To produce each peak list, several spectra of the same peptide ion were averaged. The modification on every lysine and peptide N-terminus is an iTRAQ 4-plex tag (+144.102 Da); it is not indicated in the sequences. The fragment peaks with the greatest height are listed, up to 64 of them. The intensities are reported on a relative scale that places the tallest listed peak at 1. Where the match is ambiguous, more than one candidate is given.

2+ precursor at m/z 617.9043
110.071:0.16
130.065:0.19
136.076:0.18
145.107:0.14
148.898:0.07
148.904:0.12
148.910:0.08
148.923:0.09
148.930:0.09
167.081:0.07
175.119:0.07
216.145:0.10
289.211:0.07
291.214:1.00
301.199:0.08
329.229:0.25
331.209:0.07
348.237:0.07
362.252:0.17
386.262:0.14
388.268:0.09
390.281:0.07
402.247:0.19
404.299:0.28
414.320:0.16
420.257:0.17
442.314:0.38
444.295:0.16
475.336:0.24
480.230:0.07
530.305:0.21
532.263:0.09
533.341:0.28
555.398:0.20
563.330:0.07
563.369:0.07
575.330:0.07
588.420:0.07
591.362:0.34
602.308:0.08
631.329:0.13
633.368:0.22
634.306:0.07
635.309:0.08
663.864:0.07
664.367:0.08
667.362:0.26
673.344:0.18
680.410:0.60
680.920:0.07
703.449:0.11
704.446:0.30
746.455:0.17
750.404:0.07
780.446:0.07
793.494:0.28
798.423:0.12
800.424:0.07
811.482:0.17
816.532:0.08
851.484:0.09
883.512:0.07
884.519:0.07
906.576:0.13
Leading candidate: ALLIFLEK
Probability correct: 99%
PTMs: only the fixed ones
Chemical formula: C55[13C]6H103N11[15N]2O13
Calculated mass: 1233.7940 Da
Share of listed intensity explained: 39%
Order not shown by the fragments: none
Fragment matches: 145.107 tag ion, 216.145 b1, 291.214 y1, 329.229 b2, 402.247 y2-H2O, 414.320 a3, 420.257 y2, 442.314 b3, 533.341 y3, 555.398 b4, 680.410 y4, 793.494 y5, 906.576 y6

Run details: Organism(s): Plasmodium falciparum. Fragmentation was done with HCD.